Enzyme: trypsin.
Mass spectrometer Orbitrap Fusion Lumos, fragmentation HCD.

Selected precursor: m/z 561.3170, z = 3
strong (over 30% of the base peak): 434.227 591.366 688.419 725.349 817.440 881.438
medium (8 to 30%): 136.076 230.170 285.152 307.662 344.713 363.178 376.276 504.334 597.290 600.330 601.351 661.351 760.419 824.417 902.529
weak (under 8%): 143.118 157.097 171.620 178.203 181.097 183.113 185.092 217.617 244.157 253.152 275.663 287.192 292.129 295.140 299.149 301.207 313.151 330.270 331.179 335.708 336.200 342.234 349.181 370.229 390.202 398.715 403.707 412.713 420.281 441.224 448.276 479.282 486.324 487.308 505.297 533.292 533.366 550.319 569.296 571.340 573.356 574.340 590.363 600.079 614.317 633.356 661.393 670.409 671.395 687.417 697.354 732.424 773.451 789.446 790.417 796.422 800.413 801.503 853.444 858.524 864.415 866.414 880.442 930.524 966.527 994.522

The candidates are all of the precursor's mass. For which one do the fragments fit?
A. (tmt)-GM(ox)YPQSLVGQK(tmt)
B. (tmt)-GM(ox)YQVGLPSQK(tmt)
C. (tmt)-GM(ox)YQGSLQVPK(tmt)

The answer is B, (tmt)-GM(ox)YQVGLPSQK(tmt). Matched b and y ions stand at 5 for A, 14 for B and 5 for C.

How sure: near certain, 99%
What each peak is: imm(Y) at 136.076; int(VG) at 157.097; int(PS) at 185.092; whole tag at 230.170; y2-NH3(2+) at 244.157; b1 at 287.192; int(YQ) at 292.129; int(PSQ-H2O) at 295.140; int(PSQ) at 313.151; y4-H2O(2+) at 335.708; y4-NH3(2+) at 336.200; y4(2+) at 344.713; b2-CH4SO at 370.229; y1 at 376.276; b2 at 434.227; y2-H2O at 486.324; y2-NH3 at 487.308; y2 at 504.334; b3-CH4SO at 533.292; a3 at 569.296; y3-H2O at 573.356; y3-NH3 at 574.340; y3 at 591.366; b3 at 597.290; b4-CH4SO at 661.351; y4-H2O at 670.409; y4-NH3 at 671.395; y4 at 688.419; a4 at 697.354; b4 at 725.349; b5-CH4SO at 760.419; a5 at 796.422; y5 at 801.503; b6-CH4SO at 817.440; b5 at 824.417; a6 at 853.444; y6 at 858.524; b6-NH3 at 864.415; b6 at 881.438; b7-CH4SO at 930.524; a7 at 966.527; b7 at 994.522